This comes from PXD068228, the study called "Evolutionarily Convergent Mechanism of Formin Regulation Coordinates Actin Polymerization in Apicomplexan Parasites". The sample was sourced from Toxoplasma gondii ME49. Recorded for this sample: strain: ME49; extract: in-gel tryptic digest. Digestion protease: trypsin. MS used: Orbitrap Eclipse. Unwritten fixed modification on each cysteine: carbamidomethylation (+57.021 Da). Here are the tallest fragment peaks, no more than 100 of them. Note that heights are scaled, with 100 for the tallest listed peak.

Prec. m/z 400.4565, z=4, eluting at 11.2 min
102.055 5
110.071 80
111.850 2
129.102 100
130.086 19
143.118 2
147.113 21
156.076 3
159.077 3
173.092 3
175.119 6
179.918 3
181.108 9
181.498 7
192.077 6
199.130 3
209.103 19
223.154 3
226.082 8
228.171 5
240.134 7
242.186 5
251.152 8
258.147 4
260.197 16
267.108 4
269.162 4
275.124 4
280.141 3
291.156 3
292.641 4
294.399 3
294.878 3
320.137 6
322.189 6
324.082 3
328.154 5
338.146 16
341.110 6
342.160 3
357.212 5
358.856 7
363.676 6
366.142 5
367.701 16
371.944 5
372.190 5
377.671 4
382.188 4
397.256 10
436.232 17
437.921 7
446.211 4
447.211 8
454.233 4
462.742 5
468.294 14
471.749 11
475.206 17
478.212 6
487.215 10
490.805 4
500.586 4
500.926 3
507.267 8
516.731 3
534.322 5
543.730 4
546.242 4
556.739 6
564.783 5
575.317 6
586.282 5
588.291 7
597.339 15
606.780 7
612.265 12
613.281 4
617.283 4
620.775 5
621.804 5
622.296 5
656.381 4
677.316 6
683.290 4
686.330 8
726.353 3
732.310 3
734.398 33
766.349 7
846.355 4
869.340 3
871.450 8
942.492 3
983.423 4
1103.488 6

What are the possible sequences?
* VKENDAAHHEAHLK 0.99

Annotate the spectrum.
y1-H2O at 129.102, Imm-H at 110.071, y6 at 734.398, y1 at 147.113, y1-NH3 at 130.086, internal AH at 209.103, internal AHHE at 475.206, y7^2 at 436.232, y2 at 260.197, y6^2 at 367.701, internal HEA at 338.146, y5 at 597.339, y4 at 468.294, y8^2 at 471.749, y3 at 397.256, internal KEND at 487.215, internal AH-CO at 181.108, b12^3 at 447.211, y9^2 at 507.267, y7 at 871.450, y12^2 at 686.330, internal HL at 251.152, internal KE-H2O at 240.134, internal AHL at 322.189, y12-H2O^2 at 677.316, internal HEA-H2O at 320.137, y11^2 at 621.804, b5 at 586.282, b3 at 357.212, y10^2 at 564.783, b2 at 228.171, y2-H2O at 242.186, y8-H2O^2 at 462.742, Imm-E at 102.055, internal KEN at 372.190, y13^3 at 500.586, internal HE at 267.108, internal HH at 275.124, b4-NH3 at 454.233, internal KE at 258.147, internal AAH at 280.141, internal HL-CO at 223.154, y8 at 942.492, y3^2 at 199.130, y7^3 at 291.156

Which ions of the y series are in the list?
y1, y2, y3, y4, y5, y6, y7, y8, y9, y10, y11, y12 and y13.

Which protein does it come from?
Ribosomal protein RPL21 (RPL21, A0A125YMU0), residues 109 to 122.

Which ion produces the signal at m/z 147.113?
The peak at m/z 147.113 is assigned to y1, which represents the last residue (K), charge 1+.

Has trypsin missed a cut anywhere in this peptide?
Cleavage was missed after K2, for a total of 1.